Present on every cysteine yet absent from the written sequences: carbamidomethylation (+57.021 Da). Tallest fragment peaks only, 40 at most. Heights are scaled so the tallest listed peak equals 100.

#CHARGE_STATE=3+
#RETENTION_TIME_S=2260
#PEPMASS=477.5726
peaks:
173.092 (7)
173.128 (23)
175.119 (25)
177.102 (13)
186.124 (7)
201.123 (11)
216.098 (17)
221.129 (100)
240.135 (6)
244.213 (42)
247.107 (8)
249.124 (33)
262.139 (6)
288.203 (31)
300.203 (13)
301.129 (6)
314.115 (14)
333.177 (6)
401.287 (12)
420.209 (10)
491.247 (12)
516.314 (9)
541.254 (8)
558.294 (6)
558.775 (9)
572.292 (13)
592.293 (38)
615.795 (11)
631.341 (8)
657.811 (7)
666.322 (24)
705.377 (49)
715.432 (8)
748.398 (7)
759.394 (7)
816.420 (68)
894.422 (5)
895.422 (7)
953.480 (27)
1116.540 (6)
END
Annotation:
| m/z | ion |
|---|---|
| 175.119 | y1 |
| 288.203 | y2 |
| 401.287 | y3 |
| 516.314 | y4 |
| 631.341 | y5 |
| 759.394 | y6 |
| 816.420 | y7 |
| 953.480 | y8 |
| 1116.540 | y9 |
| 558.775 | y9++ |
| 615.795 | y10++ |
| 666.322 | y11++ |
| 201.123 | b2 |
| 657.811 | y11-NH3++ |
| 173.128 | a2 |
Call: VTNYHGQDDLIR, high
Elemental formula: C61H95N19O21; Monoisotopic mass: 1429.6950 Da; Backbone bonds with an ion: 11 of 11; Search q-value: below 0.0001; Protein: CYRIA/CYRIB Rac1 binding domain-containing protein (EHI_095810, C4M3D8); Protein's organism: Entamoeba histolytica
Another precursor seems to contribute: TFITASADK [z=2] - b2 249.124, y2 262.139, y3 333.177, y4 420.209, y5 491.247, y6 592.293, y7 705.377

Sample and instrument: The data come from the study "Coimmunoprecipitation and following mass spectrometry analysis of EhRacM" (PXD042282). organism=Entamoeba histolytica HM-1:IMSS. Conditions of this sample: strain: HM-1:IMSS; material: trophozoites; genotype: HA-EhRacM overexpression; treatment: DSP crosslinking; medium: BIS medium; extract: anti-HA co-immunoprecipitation eluate. Enzyme: trypsin. Source instrument: Orbitrap Fusion Lumos.